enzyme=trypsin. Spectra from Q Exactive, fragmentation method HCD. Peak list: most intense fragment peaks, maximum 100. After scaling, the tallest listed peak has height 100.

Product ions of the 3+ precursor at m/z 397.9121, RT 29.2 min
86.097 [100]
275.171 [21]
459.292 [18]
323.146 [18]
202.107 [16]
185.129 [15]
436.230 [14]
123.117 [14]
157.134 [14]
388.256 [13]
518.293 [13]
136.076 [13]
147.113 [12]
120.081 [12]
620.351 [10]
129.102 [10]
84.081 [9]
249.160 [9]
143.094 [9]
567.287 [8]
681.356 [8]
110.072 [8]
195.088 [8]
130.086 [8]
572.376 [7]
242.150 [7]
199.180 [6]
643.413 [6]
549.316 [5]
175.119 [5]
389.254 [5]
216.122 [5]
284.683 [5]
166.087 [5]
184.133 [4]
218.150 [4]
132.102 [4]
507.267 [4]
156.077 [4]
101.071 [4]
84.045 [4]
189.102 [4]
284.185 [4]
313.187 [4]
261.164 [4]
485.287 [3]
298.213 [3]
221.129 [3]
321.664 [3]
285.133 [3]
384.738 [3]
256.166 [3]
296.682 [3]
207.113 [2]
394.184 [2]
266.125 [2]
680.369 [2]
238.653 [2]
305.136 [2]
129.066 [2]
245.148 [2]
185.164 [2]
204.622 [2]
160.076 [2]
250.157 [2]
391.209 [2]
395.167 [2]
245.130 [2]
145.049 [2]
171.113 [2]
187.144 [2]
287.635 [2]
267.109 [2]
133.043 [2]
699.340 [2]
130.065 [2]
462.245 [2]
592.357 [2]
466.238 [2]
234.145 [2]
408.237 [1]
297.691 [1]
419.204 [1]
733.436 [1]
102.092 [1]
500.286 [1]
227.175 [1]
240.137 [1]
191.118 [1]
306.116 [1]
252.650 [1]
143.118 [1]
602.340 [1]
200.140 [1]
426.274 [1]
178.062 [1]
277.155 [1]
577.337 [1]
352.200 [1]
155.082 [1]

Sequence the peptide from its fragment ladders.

With a charge of 3+, the precursor at m/z 397.9121 amounts to 1190.714 Da as a neutral molecule.

The y series is read from the C-terminus and starts from water plus a proton (19.018):
y1 147.113: +128.095 = K
y2 218.150: +71.037 = A
y3 275.171: +57.021 = G
y4 388.256: +113.085 = L/I
y5 459.292: +71.036 = A
y6 572.376: +113.084 = L/I
y7 643.413: +71.037 = A
The gap from the last y ion to the whole peptide (MH+) is 548.31, which corresponds to an unresolved gap

The b series is read from the N-terminus and starts from a proton (1.007):
b2 195.088: +194.081 = tentatively G + H, order unknown
b3 323.146: +128.058 = Q
b4 436.230: +113.084 = L/I
b5 549.316: +113.086 = L/I
b6 620.351: +71.035 = A
b7 733.436: +113.085 = L/I

Result: <gap 194.081>QLLALALGAK, incomplete where a mass is shown. Leu and Ile weigh the same, so both are written L.

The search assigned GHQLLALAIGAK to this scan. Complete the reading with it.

Gap 194.081 -> GH (194.080)
Its calculated mass is 1190.714 Da, and the precursor gives 1190.714.

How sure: 0.99
Fragment assignments:
mz,ion
84.045,imm Q-NH3
84.081,imm K-NH3
86.097,imm L/I
101.071,imm Q
110.072,imm H
129.066,GA internal
129.102,y1-H2O
130.086,y1-NH3
143.118,IG-CO internal
147.113,y1
157.134,LA-CO internal
171.113,IG internal
185.129,LA internal
195.088,b2
199.180,LL-CO internal
200.140,y2-H2O
218.150,y2
227.175,LL internal
242.150,QL internal
256.166,ALA internal
266.125,HQ internal
275.171,y3
298.213,LLA internal
305.136,b3-H2O
306.116,b3-NH3
313.187,AIGA internal
323.146,b3
388.256,y4
408.237,a4
419.204,b4-NH3
426.274,QLLA internal
436.230,b4
459.292,y5
549.316,b5
572.376,y6
592.357,a6
602.340,b6-H2O
620.351,b6
643.413,y7
733.436,b7